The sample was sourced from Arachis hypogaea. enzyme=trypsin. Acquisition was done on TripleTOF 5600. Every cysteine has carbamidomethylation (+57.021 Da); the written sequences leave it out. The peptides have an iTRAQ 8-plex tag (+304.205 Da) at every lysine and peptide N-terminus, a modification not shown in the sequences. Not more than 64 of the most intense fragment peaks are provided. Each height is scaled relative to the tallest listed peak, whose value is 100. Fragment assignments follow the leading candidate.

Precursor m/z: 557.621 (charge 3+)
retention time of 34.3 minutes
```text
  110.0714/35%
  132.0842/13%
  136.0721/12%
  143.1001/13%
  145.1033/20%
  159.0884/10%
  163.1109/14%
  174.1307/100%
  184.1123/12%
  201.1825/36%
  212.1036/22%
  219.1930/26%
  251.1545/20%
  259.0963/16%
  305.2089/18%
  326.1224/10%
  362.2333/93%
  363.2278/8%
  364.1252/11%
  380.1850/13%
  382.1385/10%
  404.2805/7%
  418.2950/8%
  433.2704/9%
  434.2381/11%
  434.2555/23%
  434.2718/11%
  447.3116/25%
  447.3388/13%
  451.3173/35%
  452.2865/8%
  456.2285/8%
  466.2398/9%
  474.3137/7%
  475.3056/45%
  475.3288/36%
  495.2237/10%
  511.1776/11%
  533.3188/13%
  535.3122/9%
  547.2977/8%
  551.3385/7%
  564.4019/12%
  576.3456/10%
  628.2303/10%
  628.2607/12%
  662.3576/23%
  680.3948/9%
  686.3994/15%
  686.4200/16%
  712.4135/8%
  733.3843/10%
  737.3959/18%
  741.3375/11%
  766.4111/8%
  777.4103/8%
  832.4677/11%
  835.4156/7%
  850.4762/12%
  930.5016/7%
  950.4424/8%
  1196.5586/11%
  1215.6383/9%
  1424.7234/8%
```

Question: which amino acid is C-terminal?
Valine, symbol V.

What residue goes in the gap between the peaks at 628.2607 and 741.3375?
Gap of 113.0768 observed, consistent with residue mass 113.0841 for leucine or isoleucine (L/I).

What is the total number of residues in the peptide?
12 residues in total.

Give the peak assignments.
628.2607 is y5, 741.3375 is y6 +L, 1196.5586 is y10, 362.2333 is b1 +G, 475.3288 is b2 +I, 686.4200 is b4 +PN, 930.5016 is b6 +ML, 1424.7234 is b10, 777.4103 is b11 2+ +E, 447.3116 is a2, 364.1252 is internal HED-H2O, 382.1385 is internal HED, 456.2285 is internal IPNM, 495.2237 is internal LHED, 511.1776 is internal HEDE, 110.0714 is immonium H, 305.2089 is whole tag

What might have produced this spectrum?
{"GIPNMLLHEDEV": "very high, 99%"}

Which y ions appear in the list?
y5, y6 and y10.

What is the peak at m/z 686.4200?
The identity of the m/z 686.4200 peak is b4: the first 4 residues (GIPN), charge 1+.